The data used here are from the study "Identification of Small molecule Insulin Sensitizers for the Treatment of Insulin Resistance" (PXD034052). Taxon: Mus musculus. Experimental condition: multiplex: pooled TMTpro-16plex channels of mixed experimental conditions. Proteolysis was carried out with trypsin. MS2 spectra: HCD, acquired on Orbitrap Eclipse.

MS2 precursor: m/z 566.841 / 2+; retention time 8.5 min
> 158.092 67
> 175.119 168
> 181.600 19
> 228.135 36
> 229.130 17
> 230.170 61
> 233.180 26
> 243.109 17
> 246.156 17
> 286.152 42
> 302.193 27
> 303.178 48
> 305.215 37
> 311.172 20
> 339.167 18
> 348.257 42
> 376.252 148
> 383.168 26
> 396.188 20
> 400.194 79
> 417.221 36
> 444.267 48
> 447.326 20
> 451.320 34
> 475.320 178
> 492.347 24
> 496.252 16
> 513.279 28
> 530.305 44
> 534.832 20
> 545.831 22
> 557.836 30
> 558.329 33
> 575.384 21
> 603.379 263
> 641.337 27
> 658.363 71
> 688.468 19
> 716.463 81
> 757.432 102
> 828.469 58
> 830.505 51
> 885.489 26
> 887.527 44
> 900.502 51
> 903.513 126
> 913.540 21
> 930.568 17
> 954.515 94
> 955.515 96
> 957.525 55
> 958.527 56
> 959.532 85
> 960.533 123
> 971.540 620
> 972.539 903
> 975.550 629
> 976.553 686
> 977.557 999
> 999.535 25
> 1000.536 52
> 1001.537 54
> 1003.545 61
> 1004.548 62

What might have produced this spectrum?
[+304.2071]-AVQLNGAR, probability 0.99

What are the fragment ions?
175.119 -> y1, 246.156 -> y2, 303.178 -> y3, 417.221 -> y4, 530.305 -> y5, 658.363 -> y6, 757.432 -> y7, 376.252 -> b1, 475.320 -> b2, 603.379 -> b3, 716.463 -> b4, 830.505 -> b5, 887.527 -> b6, 158.092 -> y1-NH3, 229.130 -> y2-NH3, 286.152 -> y3-NH3, 400.194 -> y4-NH3, 513.279 -> y5-NH3, 641.337 -> y6-NH3, 348.257 -> a1, 447.326 -> a2, 575.384 -> a3, 688.468 -> a4, 557.836 -> precursor-H2O^2+, 558.329 -> precursor-NH3^2+, 243.109 -> int NGA, 305.215 -> whole tag